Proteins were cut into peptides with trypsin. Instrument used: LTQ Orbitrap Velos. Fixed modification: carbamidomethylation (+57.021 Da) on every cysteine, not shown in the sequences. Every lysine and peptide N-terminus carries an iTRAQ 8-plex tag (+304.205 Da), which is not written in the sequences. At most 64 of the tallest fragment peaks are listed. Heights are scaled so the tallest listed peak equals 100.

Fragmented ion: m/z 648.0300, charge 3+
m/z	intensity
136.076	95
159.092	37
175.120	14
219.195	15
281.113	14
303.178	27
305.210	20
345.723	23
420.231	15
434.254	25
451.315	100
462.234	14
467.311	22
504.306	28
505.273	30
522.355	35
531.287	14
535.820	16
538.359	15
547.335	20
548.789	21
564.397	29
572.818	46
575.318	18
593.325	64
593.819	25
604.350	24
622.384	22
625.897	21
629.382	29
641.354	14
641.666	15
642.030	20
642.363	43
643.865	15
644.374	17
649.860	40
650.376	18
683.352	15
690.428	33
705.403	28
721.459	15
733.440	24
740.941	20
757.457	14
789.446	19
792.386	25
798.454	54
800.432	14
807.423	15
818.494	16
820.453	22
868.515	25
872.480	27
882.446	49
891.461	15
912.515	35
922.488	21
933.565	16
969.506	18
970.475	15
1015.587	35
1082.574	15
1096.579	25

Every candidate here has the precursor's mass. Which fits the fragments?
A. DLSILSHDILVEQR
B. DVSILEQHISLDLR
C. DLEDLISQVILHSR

A, DLSILSHDILVEQR. b and y ion matches: 16 for A, 1 for B and 2 for C.

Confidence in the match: 99%
Fragment assignments: 175.120 -> y1 | 303.178 -> y2 | 505.273 -> y8++ | 531.287 -> y4 | 535.820 -> b7++ | 548.789 -> y9++ | 593.325 -> b8++ | 642.030 -> precursor-H2O+++ | 642.363 -> precursor-NH3+++ | 644.374 -> y5 | 649.860 -> b9++ | 705.403 -> y12++ | 733.440 -> b4 | 757.457 -> y6 | 820.453 -> b12++ | 872.480 -> y7 | 933.565 -> b6 | 1096.579 -> y9